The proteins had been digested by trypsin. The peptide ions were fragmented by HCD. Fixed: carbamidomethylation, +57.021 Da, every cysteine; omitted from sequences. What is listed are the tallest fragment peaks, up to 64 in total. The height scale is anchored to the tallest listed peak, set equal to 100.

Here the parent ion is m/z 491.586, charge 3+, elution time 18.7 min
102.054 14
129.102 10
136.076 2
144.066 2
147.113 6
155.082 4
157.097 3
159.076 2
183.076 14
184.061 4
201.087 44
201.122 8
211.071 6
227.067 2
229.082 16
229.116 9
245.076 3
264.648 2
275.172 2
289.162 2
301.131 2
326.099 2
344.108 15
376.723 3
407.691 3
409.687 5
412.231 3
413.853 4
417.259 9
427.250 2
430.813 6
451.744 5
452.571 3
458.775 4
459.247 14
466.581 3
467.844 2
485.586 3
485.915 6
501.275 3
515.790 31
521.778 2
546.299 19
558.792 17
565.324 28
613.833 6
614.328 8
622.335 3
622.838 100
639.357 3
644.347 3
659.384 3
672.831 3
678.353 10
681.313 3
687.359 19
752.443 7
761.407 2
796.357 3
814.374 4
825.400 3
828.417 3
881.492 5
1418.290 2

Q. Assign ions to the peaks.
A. {"147.113": "y1 +K", "417.259": "y4 +GGR", "546.299": "y5 +E", "659.384": "y6 +L", "458.775": "y8^2 +RT", "515.790": "y9^2 +N", "565.324": "y10^2 +V", "622.838": "y11^2 +D", "687.359": "y12^2 +E", "229.082": "b2 +(ac)-GE", "344.108": "b3 +D", "814.374": "b7", "407.691": "b7^2", "129.102": "y1-H2O", "264.648": "y5-H2O^2", "613.833": "y11-H2O^2", "614.328": "y11-NH3^2", "678.353": "y12-H2O^2", "211.071": "b2-H2O", "326.099": "b3-H2O", "796.357": "b7-H2O", "201.087": "a2", "485.586": "parent-H2O^3", "485.915": "parent-NH3^3", "227.067": "ED-H2O internal", "245.076": "ED internal", "102.054": "imm. E"}

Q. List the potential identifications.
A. (ac)-GEDVNRTLEGGRK
Est. probability: 99%

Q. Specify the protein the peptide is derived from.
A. Myotrophin (MTPN, P58546), residues 25 to 37.

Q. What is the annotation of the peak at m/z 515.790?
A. m/z 515.790 is labelled y9^2, which refers to the last 9 residues (NRTLEGGRK), charge 2+.